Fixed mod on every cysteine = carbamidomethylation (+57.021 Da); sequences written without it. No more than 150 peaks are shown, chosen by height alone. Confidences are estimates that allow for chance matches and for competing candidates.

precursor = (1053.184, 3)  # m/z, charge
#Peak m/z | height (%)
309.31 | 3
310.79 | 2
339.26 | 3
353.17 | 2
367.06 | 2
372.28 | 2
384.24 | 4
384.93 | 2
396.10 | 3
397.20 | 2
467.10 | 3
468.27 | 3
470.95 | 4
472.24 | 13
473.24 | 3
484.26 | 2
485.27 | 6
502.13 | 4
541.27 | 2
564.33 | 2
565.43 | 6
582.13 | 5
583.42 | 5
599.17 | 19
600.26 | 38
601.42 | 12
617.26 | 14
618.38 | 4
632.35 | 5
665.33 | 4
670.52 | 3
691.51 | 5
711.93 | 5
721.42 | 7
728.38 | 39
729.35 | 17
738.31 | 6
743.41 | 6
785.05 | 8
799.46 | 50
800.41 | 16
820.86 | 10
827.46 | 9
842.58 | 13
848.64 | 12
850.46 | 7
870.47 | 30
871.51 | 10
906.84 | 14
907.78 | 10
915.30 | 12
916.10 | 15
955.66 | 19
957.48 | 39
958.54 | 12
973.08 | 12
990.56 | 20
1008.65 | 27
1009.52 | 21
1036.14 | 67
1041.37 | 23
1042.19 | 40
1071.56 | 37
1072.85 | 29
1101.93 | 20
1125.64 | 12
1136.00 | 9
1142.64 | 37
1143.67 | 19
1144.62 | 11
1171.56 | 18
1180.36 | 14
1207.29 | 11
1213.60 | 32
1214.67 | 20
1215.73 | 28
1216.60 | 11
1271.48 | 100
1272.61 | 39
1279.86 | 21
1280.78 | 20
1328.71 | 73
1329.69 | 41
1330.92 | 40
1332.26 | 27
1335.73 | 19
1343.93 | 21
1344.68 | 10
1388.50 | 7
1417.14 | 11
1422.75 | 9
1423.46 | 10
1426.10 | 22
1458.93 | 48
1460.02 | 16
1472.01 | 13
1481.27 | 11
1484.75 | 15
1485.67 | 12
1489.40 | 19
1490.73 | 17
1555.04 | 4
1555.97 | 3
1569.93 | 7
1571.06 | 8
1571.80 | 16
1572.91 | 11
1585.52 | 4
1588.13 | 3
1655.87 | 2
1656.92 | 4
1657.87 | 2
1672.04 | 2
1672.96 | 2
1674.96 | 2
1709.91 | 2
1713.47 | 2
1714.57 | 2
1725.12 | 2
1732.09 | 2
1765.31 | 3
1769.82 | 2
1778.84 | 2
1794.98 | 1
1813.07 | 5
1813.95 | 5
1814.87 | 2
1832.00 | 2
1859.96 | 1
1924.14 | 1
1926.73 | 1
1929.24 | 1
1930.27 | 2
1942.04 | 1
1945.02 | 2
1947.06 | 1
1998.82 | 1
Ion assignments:
* 309.31 = y2
* 384.24 = b4-NH3
* 472.24 = y3
* 473.24 = y3 isotope
* 484.26 = b5-H2O
* 485.27 = b5-NH3
* 502.13 = b5
* 583.42 = y4-NH3
* 599.17 = b6-H2O
* 600.26 = y4
* 601.42 = y4 isotope
* 617.26 = b6
* 618.38 = b6 isotope
* 728.38 = y5
* 729.35 = y5 isotope
* 785.05 = b14-H2O++
* 799.46 = y6
* 800.41 = y6 isotope
* 827.46 = b8
* 850.46 = y16++
* 870.47 = y7
* 871.51 = y7 isotope
* 915.30 = b17++
* 957.48 = y8
* 958.54 = y8 isotope
* 973.08 = b18++
* 1008.65 = b19++
* 1036.14 = y19++
* 1071.56 = y9
* 1101.93 = y20++
* 1125.64 = y10-NH3
* 1142.64 = y10
* 1143.67 = y10 isotope
* 1171.56 = b23-NH3++ or b23-H2O++
* 1180.36 = b23++
* 1213.60 = y11
* 1214.67 = y11 isotope
* 1215.73 = b24++
* 1271.48 = y23++
* 1279.86 = b25++
* 1328.71 = y12 or y24++
* 1343.93 = b26++
* 1458.93 = b13
* 1460.02 = b13 isotope
* 1472.01 = y27++
* 1484.75 = y14
* 1485.67 = y14 isotope
* 1489.40 = b28++
* 1571.80 = y15
* 1572.91 = y15 isotope
* 1655.87 = b15-H2O
* 1656.92 = b15-NH3
* 1657.87 = b15-NH3 isotope
* 1942.04 = y18
* 1945.02 = b18
Interpretation: QSGQTDPLQK[Label:2H(4)]EELQSGVDAANSAAQQYQR[Label:13C(6)]
Confidence: very strong, 99%
Next best: none
Monoisotopic mass: 3156.5317 Da | Intensity explained: 61% | Bonds covered: 22 of 28 | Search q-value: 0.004 | Organism: Homo sapiens | Order taken from the database: Q1-S2, G3-T5, P7-L8, E12-L13, G16-V17

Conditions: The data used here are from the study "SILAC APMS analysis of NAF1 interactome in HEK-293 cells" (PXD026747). The specimen is from Homo sapiens. Sample details: strain: Flp-In T-REx 293; material: cells; time: 3 h induction. Enzymatic digestion was performed using trypsin. Spectra were acquired on LTQ Orbitrap Elite. Fragments were measured at unit resolution, so match them within 0.5 m/z.